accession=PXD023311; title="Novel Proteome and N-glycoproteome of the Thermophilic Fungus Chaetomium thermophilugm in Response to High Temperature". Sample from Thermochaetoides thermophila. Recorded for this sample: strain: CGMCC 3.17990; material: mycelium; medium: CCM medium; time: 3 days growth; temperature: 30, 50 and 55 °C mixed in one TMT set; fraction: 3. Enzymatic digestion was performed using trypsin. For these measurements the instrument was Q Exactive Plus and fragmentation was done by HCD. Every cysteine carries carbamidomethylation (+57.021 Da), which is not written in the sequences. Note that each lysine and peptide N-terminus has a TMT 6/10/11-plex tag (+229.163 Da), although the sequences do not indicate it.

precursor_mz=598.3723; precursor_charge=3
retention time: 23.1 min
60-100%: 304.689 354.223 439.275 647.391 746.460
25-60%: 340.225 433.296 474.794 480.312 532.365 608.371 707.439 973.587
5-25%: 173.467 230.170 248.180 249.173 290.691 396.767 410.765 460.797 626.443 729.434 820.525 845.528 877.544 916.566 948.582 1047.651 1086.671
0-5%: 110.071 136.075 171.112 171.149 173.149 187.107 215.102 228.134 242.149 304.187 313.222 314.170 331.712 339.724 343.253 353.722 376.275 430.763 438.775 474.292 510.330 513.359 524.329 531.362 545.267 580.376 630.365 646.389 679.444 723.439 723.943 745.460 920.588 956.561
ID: none found
Precursor neutral mass: 1792.095 Da